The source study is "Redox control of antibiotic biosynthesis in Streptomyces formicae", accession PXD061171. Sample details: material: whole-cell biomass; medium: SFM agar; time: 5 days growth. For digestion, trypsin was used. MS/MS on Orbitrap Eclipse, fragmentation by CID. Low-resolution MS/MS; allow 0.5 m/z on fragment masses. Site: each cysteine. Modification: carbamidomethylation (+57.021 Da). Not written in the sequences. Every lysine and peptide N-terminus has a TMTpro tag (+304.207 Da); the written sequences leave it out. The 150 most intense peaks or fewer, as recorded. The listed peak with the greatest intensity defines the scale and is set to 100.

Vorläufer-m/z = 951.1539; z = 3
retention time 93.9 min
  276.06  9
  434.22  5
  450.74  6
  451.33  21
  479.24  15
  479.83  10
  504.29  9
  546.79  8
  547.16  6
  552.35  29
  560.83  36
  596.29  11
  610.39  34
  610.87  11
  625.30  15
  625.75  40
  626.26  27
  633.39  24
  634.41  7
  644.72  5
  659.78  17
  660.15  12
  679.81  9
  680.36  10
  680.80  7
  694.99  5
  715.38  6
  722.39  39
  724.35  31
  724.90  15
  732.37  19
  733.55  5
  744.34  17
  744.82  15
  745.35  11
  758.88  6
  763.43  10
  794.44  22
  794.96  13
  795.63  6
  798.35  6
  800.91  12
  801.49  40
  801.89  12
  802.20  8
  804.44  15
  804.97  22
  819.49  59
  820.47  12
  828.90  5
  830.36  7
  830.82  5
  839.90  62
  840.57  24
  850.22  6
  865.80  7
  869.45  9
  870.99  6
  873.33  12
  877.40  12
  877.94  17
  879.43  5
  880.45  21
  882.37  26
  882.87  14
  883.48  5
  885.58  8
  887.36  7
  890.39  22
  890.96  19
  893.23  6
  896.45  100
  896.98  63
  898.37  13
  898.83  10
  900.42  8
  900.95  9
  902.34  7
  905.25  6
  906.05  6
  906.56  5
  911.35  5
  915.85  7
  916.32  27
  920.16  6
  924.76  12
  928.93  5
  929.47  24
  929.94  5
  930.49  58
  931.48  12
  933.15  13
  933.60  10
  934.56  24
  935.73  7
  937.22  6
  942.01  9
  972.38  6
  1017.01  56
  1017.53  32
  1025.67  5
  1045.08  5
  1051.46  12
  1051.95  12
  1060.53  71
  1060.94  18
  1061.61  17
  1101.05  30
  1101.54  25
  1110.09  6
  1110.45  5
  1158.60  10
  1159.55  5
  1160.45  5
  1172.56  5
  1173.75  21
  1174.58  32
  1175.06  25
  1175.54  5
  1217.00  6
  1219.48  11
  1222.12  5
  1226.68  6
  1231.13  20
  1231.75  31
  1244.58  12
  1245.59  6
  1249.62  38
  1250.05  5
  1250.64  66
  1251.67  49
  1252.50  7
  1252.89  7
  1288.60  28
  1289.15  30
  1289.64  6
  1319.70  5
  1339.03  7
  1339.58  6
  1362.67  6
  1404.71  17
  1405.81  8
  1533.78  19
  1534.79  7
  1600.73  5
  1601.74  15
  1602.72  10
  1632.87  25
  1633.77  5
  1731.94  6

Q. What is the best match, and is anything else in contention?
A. DLTEHGYVVECALLQSVELDTR (confidence 0.99)

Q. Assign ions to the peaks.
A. y2 = 276.06; b5²⁺ = 450.74; b6²⁺ = 479.24; y4 = 504.29; b7²⁺ = 560.83; b8²⁺ = 610.39; y5 = 633.39; b9²⁺ = 659.78; b10²⁺ = 724.35; y6 = 732.37; y6 isotope = 733.55; b4 = 763.43; b11²⁺ = 804.44; y7 = 819.49; y7 isotope = 820.47; b12²⁺ = 839.90; b5-H2O = 882.37; b13²⁺ = 896.45; b5 = 900.42; y8-H2O or a6 = 929.47; y8-NH3 = 930.49; y8-NH3 isotope = 931.48; b15²⁺ = 1017.01; y18²⁺ = 1045.08; y9 = 1060.53; y10 = 1173.75; b18²⁺ = 1174.58; b8 = 1219.48; b19²⁺ = 1231.13; y11 = 1244.58; y11 isotope = 1245.59; b20²⁺ = 1288.60; y12 = 1404.71; y12 isotope = 1405.81; y13 = 1533.78; y13 isotope = 1534.79; y14 = 1632.87; y14 isotope = 1633.77; y15 = 1731.94

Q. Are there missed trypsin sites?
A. Count: 0.